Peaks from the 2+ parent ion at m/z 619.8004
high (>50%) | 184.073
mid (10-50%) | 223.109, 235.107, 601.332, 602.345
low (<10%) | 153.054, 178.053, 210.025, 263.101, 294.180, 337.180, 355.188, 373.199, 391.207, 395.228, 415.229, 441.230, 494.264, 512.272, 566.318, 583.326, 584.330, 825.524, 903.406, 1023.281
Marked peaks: 223.11 y2 +FG, 263.10 b2 +DF, 903.41 b8, 235.11 a2
Top hit: DFEPTIEALFG (65%)
Precursor neutral mass: 1237.586 Da

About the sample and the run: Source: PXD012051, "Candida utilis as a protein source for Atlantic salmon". The sample originates from Salmo salar. Sample conditions: material: blood plasma. Digestion was done with trypsin. Spectra were acquired on Q Exactive.